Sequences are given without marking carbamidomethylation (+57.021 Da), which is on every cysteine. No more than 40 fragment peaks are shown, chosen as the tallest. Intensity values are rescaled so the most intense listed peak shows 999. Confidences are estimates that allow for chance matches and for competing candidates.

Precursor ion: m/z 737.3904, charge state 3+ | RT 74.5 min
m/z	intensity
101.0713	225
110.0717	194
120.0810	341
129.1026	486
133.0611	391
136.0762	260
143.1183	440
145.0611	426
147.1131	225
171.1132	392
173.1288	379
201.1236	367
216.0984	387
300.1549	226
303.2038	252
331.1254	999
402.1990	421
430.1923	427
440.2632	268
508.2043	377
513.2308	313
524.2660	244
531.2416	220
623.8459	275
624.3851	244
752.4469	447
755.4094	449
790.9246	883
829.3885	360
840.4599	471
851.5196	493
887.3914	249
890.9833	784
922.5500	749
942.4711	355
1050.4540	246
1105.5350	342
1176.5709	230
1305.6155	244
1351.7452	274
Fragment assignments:
m/z 147.11: y1
m/z 303.20: y3
m/z 440.26: y4
m/z 624.39: y6
m/z 752.45: y7
m/z 851.52: y8
m/z 922.55: y9
m/z 1351.75: y13
m/z 755.41: y15^2+
m/z 790.92: y16^2+
m/z 840.46: y17^2+
m/z 890.98: y18^2+
m/z 145.06: b2
m/z 216.10: b3
m/z 331.13: b4
m/z 430.19: b5
m/z 531.24: b6
m/z 129.10: y1-H2O
m/z 623.85: y12-H2O^2+
m/z 513.23: b6-H2O
m/z 402.20: a5
m/z 173.13: internal-VT-CO
m/z 201.12: internal-VT
m/z 101.07: Imm-Q
m/z 110.07: Imm-H
Possible identities:
#1 SGADVTVASASDNLAVQALHGVK [99%]
Mods: none | Chemical formula: C93H156N28O34 | Calculated mass: 2209.1339 Da | Mass error: +7.0 ppm | Bonds covered: 15 of 22 | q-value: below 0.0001 | Observed mass: 2209.149 Da
Likely co-fragmented peptide: AVEAYLLAHPDYN (2+, m/z 738.36): y1 133.06, b2 171.11, b3 300.15, y4 508.20, y7 829.39, y8 942.47, y9 1105.54, y10 1176.57, y11 1305.62

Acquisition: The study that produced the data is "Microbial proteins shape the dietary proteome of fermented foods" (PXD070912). The sample: material: tempeh; extract: SDS lysate, S-Trap tryptic peptides. Peptides were produced with trypsin as the protease. Acquisition: HCD on Orbitrap Exploris 480.